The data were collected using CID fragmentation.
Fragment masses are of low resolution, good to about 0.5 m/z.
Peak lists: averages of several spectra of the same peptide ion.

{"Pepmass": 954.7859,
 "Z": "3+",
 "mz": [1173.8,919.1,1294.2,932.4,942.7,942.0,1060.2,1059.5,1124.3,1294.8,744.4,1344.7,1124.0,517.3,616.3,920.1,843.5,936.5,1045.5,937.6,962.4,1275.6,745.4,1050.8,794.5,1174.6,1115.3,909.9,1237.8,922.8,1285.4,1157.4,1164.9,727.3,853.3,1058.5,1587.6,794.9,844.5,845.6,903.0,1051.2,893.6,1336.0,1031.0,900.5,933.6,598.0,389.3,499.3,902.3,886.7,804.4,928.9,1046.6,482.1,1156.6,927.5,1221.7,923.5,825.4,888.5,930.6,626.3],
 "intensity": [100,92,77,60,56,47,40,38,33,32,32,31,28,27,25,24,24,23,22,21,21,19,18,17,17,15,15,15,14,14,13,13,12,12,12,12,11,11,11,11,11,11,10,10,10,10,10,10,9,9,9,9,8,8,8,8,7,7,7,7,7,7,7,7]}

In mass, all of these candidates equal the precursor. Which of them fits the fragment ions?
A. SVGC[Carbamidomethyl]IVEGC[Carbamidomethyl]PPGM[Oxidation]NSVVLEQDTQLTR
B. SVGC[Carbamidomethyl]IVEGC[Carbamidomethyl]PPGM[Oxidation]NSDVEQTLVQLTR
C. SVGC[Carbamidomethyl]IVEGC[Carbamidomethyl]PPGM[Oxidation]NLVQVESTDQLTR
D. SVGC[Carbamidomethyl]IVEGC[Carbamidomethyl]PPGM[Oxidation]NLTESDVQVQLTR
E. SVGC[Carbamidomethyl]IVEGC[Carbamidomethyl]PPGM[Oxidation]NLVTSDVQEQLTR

Candidate D.

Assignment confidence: very strong, 99%
Ion assignments: 389.3 -> y3, 499.3 -> y4-H2O or b5-H2O, 517.3 -> y4, 616.3 -> b6 or y5, 727.3 -> b7-H2O, 744.4 -> y6, 794.5 -> b15²⁺, 843.5 -> y7, 844.5 -> y7 M+1, 893.6 -> y16-H2O²⁺, 900.5 -> b17-H2O²⁺, 902.3 -> y16²⁺, 942.0 -> y17-H2O²⁺, 962.4 -> b9, 1031.0 -> y18²⁺, 1045.5 -> y9, 1046.6 -> y9 M+1, 1059.5 -> b10 or y19²⁺, 1060.2 -> b20²⁺, 1124.0 -> y20²⁺ or b21²⁺, 1173.8 -> y21²⁺ or b22²⁺, 1174.6 -> y10, 1237.8 -> b23²⁺, 1275.6 -> y11, 1294.2 -> b24²⁺, 1344.7 -> b25²⁺, 1587.6 -> b15